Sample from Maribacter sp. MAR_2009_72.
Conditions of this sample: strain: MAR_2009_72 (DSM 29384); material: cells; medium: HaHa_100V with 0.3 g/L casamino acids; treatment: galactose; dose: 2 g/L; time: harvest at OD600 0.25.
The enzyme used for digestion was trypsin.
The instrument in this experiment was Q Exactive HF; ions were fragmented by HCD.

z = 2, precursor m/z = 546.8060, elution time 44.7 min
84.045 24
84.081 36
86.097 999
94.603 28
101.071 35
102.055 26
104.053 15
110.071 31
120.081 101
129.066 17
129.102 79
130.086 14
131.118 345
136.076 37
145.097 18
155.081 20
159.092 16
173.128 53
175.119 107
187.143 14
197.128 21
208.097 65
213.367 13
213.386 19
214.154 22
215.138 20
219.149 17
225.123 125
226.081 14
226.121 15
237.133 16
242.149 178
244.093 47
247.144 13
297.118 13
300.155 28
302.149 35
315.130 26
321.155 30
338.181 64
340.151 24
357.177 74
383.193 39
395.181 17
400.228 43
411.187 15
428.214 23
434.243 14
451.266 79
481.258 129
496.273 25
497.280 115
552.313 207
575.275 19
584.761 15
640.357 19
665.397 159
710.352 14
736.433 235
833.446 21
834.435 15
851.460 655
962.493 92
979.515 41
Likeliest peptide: LQDALTIYR [very strong]
Calculated monoisotopic mass: 1091.5975 Da
Error: -0.1 ppm
Observed mass: 1091.597 Da
Ion assignments:
- 84.045: imm. Q-NH3
- 86.097: imm. L/I
- 101.071: imm. Q
- 136.076: imm. Y
- 175.119: y1
- 187.143: int(LT-CO)
- 197.128: int(LT-H2O)
- 214.154: a2
- 215.138: int(LT)
- 225.123: b2-NH3
- 242.149: b2
- 244.093: int(QD)
- 300.155: int(DAL)
- 315.130: int(QDA)
- 321.155: y2-NH3
- 338.181: y2
- 340.151: b3-NH3
- 357.177: b3
- 411.187: b4-NH3
- 428.214: b4
- 434.243: y3-NH3
- 451.266: y3
- 481.258: y8-H2O²⁺
- 552.313: y4
- 665.397: y5
- 736.433: y6
- 833.446: y7-H2O
- 834.435: y7-NH3
- 851.460: y7
- 962.493: y8-NH3
- 979.515: y8